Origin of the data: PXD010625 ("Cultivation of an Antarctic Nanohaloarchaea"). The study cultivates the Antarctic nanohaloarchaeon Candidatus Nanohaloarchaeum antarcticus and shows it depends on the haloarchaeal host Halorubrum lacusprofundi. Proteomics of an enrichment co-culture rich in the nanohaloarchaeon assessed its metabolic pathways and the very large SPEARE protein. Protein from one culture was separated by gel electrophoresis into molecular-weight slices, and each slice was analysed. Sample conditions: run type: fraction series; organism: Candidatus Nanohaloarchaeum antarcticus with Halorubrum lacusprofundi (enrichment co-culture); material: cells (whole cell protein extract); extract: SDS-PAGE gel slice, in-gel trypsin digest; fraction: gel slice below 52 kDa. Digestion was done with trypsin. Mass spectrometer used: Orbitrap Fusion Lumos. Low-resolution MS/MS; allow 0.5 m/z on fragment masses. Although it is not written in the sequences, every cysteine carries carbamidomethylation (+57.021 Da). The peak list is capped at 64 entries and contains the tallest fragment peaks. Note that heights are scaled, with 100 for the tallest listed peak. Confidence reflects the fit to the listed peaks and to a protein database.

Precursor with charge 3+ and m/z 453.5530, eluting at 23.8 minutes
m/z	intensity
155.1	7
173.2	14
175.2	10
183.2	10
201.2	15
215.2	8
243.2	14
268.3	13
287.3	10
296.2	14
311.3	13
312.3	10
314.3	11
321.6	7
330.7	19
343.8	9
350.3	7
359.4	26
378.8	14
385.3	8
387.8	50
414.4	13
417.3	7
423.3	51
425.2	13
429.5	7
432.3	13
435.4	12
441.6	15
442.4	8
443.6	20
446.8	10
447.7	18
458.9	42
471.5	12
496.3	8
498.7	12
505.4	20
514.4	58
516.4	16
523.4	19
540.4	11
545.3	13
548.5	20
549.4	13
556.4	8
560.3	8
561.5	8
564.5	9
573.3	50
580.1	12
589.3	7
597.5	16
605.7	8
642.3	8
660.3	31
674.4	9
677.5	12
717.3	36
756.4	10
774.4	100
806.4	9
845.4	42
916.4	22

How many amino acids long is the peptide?
Residue count: 14.

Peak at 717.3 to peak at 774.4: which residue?
Gap 57.1: glycine (G), residue mass 57.0.

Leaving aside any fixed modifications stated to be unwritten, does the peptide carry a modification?
The answer is no.

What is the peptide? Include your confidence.
EAIEAAGGSGGFHR
Confidence in the match: firm

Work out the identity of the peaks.
173.2 a_2; 175.2 y_1; 201.2 b_2; 287.3 y_5^2+; 314.3 b_3; 321.6 b_7^2+; 330.7 y_6^2+; 359.4 y_7^2+; 387.8 y_8^2+; 423.3 y_9^2+; 425.2 b_4-H2O; 447.7 parent-H2O^3+; 458.9 y_10^2+; 514.4 b_5; 516.4 y_4; 523.4 y_11^2+; 556.4 y_5-NH3; 573.3 y_5; 580.1 y_12^2+; 660.3 y_6; 717.3 y_7; 756.4 y_8-H2O; 774.4 y_8; 845.4 y_9; 916.4 y_10

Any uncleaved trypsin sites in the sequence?
No missed sites.

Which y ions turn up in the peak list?
y1, y4, y5, y6, y7, y8, y9, y10, y11 and y12.

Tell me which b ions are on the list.
b2, b3, b5 and b7.

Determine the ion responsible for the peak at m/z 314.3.
Assignment for m/z 314.3: b_3, i.e. the first 3 residues (EAI), charge 1+.